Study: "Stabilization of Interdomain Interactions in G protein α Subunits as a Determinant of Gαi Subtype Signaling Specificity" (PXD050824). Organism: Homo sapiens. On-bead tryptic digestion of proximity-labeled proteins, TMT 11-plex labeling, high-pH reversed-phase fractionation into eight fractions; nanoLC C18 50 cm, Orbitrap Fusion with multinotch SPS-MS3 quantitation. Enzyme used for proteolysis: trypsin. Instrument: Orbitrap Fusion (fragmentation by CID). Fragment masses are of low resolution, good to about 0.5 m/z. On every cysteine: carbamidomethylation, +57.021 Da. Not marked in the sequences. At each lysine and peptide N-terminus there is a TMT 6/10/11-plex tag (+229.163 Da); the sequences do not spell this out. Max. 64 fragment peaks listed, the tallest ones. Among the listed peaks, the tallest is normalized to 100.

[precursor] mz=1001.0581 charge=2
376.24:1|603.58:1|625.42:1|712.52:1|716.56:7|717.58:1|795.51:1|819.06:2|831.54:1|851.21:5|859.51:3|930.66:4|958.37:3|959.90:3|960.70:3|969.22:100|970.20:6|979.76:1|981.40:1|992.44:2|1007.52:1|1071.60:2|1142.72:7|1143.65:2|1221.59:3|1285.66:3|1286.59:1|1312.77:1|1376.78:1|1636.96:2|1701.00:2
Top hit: APNISM[Oxidation]PDVDLNLK 0.99
PTMs: oxidation on M6
Mass error: -0.1 ppm
Matched intensity: 22%
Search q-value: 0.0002
Protein match: Neuroblast differentiation-associated protein AHNAK (AHNAK, Q09666)
Protein positions: 2450-2463
Measured neutral mass: 2000.102 Da
Order not fixed by the main ion series: P2-I4, P7-D8, V9-D10, L11-K14
Peaks accounted for: b4 at 625.42; b5 at 712.52; y4 at 716.56; y4 13C at 717.58; y13++ at 851.21; b6 at 859.51; y6 at 930.66; b8 at 1071.60; y8 at 1142.72; y8 13C at 1143.65; b10 at 1285.66; b10 13C at 1286.59